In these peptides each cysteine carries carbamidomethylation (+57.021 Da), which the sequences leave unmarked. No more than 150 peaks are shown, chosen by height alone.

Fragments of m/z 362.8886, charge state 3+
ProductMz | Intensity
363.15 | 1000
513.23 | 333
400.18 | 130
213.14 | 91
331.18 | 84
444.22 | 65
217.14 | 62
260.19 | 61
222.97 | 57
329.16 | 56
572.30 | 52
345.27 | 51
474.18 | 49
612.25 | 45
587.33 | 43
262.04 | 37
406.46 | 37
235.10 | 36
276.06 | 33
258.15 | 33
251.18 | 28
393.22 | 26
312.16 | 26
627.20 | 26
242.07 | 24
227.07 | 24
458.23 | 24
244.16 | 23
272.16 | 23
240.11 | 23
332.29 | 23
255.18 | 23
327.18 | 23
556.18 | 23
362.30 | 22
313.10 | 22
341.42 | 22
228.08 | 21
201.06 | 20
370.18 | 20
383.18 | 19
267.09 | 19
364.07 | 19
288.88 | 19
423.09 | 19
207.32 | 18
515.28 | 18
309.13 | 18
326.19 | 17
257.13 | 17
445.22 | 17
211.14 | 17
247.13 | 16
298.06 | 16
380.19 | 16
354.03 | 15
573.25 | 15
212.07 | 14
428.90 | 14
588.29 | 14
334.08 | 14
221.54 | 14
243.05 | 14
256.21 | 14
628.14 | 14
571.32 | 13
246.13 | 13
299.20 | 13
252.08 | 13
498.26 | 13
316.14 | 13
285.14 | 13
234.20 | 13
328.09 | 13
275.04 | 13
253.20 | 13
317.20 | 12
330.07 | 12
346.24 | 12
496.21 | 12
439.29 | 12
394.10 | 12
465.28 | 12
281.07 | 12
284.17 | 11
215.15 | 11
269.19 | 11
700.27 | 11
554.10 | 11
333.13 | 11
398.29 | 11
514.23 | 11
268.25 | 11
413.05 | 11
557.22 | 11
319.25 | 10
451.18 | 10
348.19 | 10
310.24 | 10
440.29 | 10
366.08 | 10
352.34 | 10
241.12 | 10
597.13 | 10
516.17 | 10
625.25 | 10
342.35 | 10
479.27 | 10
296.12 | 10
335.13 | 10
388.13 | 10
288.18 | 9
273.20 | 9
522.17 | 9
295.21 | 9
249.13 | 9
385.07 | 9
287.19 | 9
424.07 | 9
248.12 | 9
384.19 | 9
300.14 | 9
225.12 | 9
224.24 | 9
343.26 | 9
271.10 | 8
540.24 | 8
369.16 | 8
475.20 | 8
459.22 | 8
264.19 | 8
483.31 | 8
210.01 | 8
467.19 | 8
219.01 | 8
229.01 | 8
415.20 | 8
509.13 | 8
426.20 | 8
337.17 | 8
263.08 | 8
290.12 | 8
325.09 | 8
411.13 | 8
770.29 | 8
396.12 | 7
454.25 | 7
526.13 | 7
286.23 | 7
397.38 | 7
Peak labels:
* 260.19 = y2
* 331.18 = y3
* 444.22 = y4
* 213.14 = b2
* 327.18 = b3
* 445.22 = y4 iso1
Putative peptide: VLNSTGALALK 80%; or SEGLKQLALK 20%
More than one peptide fits the precursor and some of the fragments.
Precursor neutral mass: 1085.644 Da

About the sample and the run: Material from Bacillus subtilis subsp. subtilis NCIB 3610 = ATCC 6051 = DSM 10 was analysed. Experimental condition: strain: NCIB 3610; material: pellicle biofilm cells; time: 32 h. Proteolysis: trypsin. Fragmented by HCD. Fragment tolerance: 0.5 m/z.